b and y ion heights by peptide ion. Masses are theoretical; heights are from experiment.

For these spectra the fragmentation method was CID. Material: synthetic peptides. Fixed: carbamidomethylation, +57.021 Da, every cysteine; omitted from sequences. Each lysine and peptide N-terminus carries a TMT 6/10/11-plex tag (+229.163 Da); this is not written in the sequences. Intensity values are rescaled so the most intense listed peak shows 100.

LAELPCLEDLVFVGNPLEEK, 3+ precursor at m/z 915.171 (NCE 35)
343.254|2 [b(1)]; 376.276|15 [y(1)]; 414.291|2 [b(2)]; 422.753|3 [y(5)(2+)]
479.774|2 [y(6)(2+)]; 505.318|8 [y(2)]; 543.334|5 [b(3)]; 557.819|3 [y(8)(2+)]
631.353|15 [y(9)(2+)]; 634.361|8 [y(3)]; 656.418|24 [b(4)]; 680.887|3 [y(10)(2+)]
737.429|2 [y(11)(2+)]; 747.445|3 [y(4)]; 794.943|2 [y(12)(2+)]; 844.498|37 [y(5)]
958.541|44 [y(6)]; 1015.562|100 [y(7)]; 1026.586|3 [b(7)]; 1114.631|14 [y(8)]
1155.628|2 [b(8)]; 1261.699|17 [y(9)]; 1270.655|8 [b(9)]; 1360.767|3 [y(10)]
1383.739|7 [b(10)]; 1482.807|17 [b(11)]; 1629.876|3 [b(12)]; 1728.944|7 [b(13)]
1900.009|2 [b(15)]

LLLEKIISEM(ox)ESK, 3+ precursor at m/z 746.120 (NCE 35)
456.338|17 [b(2)]; 463.308|33 [y(2)]; 528.365|33 [b(5)(2+)]; 584.907|100 [b(6)(2+)]
641.449|100 [b(7)(2+)]; 684.965|50 [b(8)(2+)]; 887.525|33 [b(11)(2+)]; 891.010|50 [y(11)(2+)]
947.552|33 [y(12)(2+)]; 955.460|33 [y(6)]

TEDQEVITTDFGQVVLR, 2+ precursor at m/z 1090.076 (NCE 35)
460.260|11 [b(2)]; 575.287|57 [b(3)]; 614.398|11 [y(5)]; 671.420|7 [y(6)]
703.346|11 [b(4)]; 818.488|100 [y(7)]; 832.389|39 [b(5)]; 924.971|29 [y(16)(2+)]
931.457|43 [b(6)]; 933.515|11 [y(8)]; 1034.563|14 [y(9)]; 1044.541|39 [b(7)]
1135.611|32 [y(10)]; 1145.589|7 [b(8)]; 1246.636|4 [b(9)]; 1248.695|32 [y(11)]
1347.763|21 [y(12)]; 1361.663|46 [b(10)]; 1476.806|7 [y(13)]; 1508.732|4 [b(11)]
1604.864|32 [y(14)]; 1719.891|7 [y(15)]; 1848.934|4 [y(16)]

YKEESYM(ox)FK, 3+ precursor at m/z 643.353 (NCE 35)
188.642|2 [y(1)(2+)]; 375.749|10 [b(2)(2+)]; 376.276|35 [y(1)]; 393.234|9 [b(1)]
417.225|2 [y(4)(2+)]; 440.271|69 [b(3)(2+)]; 460.741|1 [y(5)(2+)]; 504.792|100 [b(4)(2+)]
523.344|46 [y(2)]; 525.262|4 [y(6)(2+)]; 548.308|74 [b(5)(2+)]; 589.784|5 [y(7)(2+)]
629.840|95 [b(6)(2+)]; 670.380|22 [y(3)]; 703.357|55 [b(7)(2+)]; 750.491|2 [b(2)]
768.413|15 [y(8)(2+)]; 776.892|22 [b(8)(2+)]; 833.443|14 [y(4)]; 879.534|13 [b(3)]
920.475|30 [y(5)]; 1008.577|6 [b(4)]; 1049.517|16 [y(6)]; 1095.609|5 [b(5)]
1178.560|4 [y(7)]; 1258.672|4 [b(6)]; 1552.776|1 [b(8)]

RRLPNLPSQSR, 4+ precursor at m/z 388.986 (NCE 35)
175.119|10 [y(1)]; 262.151|21 [y(2)]; 271.690|3 [b(2)(2+)]; 287.651|31 [y(5)(2+)]
289.522|100 [b(5)(3+)]; 327.217|61 [b(6)(3+)]; 344.193|4 [y(6)(2+)]; 359.568|44 [b(7)(3+)]
376.758|8 [b(4)(2+)]; 431.265|11 [b(9)(3+)]; 433.780|57 [b(5)(2+)]; 449.741|3 [y(8)(2+)]
460.275|14 [b(10)(3+)]; 477.242|49 [y(4)]; 490.322|75 [b(6)(2+)]; 506.283|1 [y(9)(2+)]
538.848|1 [b(7)(2+)]; 574.294|46 [y(5)]; 582.364|8 [b(8)(2+)]; 646.393|3 [b(9)(2+)]
687.378|1 [y(6)]